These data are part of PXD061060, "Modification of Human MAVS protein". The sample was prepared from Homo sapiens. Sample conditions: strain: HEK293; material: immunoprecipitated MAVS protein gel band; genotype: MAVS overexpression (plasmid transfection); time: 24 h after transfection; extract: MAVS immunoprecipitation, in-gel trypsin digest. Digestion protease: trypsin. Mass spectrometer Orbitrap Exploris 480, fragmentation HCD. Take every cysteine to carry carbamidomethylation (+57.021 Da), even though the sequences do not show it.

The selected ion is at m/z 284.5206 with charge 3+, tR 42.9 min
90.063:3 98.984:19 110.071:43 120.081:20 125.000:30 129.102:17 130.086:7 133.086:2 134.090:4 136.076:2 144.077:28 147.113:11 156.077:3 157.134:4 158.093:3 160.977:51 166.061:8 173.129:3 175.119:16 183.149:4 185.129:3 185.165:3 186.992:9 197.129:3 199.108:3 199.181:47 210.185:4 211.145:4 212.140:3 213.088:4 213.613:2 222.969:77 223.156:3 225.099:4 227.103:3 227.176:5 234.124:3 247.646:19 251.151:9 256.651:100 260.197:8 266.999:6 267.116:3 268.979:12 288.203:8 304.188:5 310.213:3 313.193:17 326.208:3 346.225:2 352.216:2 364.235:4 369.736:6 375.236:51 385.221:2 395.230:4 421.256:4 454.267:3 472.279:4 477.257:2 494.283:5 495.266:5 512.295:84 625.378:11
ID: ILIHSLR (25%); else LLIHSLR (25%); else LLLHSLR (25%); else ILLHSLR (25%)
Leucine and isoleucine cannot be told apart here.
Observed mass: 850.540 Da
Fragment annotation, assuming the first: 256.651 y(4)++, 512.295 y(4)+, 375.236 y(3)+, 199.181 a(2)+, 110.071 imm(H), 247.646 y(4)-H2O++, 313.193 y(5)++, 175.119 y(1)+, 625.378 y(5)+, 251.151 int. IH, 288.203 y(2)+, 369.736 y(6)++, 494.283 y(4)-H2O+, 495.266 y(4)-NH3+, 227.176 b(2)+, 304.188 y(5)-H2O++, 225.099 int. HS, 364.235 int. LIH, 223.156 int. IH-CO, 158.093 y(1)-NH3+